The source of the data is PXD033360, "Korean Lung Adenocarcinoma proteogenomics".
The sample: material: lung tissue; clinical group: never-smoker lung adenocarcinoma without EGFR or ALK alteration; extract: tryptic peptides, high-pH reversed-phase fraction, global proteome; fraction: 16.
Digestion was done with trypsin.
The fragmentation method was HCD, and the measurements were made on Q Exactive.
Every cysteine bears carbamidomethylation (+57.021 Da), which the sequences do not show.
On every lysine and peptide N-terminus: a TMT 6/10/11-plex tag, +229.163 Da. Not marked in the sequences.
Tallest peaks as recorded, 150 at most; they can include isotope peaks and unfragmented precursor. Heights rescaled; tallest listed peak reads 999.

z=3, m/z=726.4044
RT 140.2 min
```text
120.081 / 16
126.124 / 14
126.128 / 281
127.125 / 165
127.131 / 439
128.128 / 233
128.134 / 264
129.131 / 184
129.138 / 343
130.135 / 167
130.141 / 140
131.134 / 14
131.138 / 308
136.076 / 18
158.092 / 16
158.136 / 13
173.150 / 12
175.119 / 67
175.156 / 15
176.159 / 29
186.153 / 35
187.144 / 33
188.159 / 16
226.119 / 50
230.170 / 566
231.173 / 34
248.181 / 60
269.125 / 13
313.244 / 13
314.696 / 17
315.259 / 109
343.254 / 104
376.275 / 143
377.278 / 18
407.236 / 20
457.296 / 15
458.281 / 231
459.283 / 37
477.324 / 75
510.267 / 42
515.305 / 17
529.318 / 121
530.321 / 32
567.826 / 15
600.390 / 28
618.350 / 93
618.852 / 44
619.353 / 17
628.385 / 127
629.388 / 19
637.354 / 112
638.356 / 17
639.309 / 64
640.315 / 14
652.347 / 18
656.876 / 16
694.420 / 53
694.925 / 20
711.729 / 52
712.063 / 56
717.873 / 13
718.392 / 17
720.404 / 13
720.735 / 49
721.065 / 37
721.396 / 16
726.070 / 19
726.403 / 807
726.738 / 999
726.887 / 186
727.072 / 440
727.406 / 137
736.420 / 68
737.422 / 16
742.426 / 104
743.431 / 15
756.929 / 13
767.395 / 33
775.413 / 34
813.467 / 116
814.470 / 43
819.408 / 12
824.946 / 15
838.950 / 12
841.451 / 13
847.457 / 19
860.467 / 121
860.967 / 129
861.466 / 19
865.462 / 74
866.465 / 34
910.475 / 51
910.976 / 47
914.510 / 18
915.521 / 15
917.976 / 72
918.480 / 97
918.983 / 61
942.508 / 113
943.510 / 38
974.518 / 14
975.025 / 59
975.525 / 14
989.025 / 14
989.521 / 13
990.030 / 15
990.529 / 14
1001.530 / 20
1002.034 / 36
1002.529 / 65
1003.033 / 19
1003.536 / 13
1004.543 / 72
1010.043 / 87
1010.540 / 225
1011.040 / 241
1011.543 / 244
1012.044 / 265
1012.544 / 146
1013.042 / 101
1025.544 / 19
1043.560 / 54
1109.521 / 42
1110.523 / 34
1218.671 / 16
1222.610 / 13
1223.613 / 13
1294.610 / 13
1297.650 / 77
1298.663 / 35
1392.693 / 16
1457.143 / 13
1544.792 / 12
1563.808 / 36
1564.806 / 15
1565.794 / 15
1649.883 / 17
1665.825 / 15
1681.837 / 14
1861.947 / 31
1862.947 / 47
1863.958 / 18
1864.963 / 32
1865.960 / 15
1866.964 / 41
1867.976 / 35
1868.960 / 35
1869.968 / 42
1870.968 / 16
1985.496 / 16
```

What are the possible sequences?
IDAVNAETIREVCTK (confidence 0.99)

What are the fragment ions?
376.275 (y1 +K), 477.324 (y2 +T), 637.354 (y3 +C), 736.420 (y4 +V), 865.462 (y5 +E), 567.826 (y7^2 +IR), 618.350 (y8^2 +T), 718.392 (y10^2 +AE), 775.413 (y11^2 +N), 824.946 (y12^2 +V), 860.467 (y13^2 +A), 917.976 (y14^2 +D), 343.254 (b1 +I), 458.281 (b2 +D), 529.318 (b3 +A), 628.385 (b4 +V), 742.426 (b5 +N), 813.467 (b6 +A), 942.508 (b7 +E), 1043.560 (b8 +T), 656.876 (b10^2 +IR), 847.457 (y5-H2O), 1004.543 (y6-NH3), 1218.671 (y8-NH3), 1025.544 (b8-H2O), 315.259 (a1), 600.390 (a4), 914.510 (a7), 720.404 (parent-H2O^3), 720.735 (parent-NH3^3), 726.403 (parent^3), 230.170 (cleaved tag), 126.124 (tag reporter), 126.128 (tag reporter), 127.125 (tag reporter), 127.131 (tag reporter), 128.128 (tag reporter), 128.134 (tag reporter), 129.131 (tag reporter), 129.138 (tag reporter), 130.135 (tag reporter), 130.141 (tag reporter), 131.134 (tag reporter), 131.138 (tag reporter), 231.173 (cleaved tag M+1), 377.278 (y1 M+1), 459.283 (b2 M+1), 530.321 (b3 M+1), 618.852 (y8^2 M+1), 619.353 (y8^2 M+2), 629.388 (b4 M+1), 638.356 (y3 M+1), 721.065 (parent-NH3^3 M+1), 721.396 (parent-NH3^3 M+2), 726.738 (parent^3 M+1), 727.072 (parent^3 M+2), 727.406 (parent^3 M+3), 737.422 (y4 M+1), 743.431 (b5 M+1), 814.470 (b6 M+1), 860.967 (y13^2 M+1), 861.466 (y13^2 M+2), 866.465 (y5 M+1), 915.521 (a7 M+1), 918.480 (y14^2 M+1), 918.983 (y14^2 M+2), 943.510 (b7 M+1)

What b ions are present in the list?
b1, b2, b3, b4, b5, b6, b7, b8 and b10.

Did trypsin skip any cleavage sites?
1: after R10.

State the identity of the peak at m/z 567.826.
The ion y7^2 gives the peak at m/z 567.826; it corresponds to the last 7 residues (IREVCTK), charge 2+.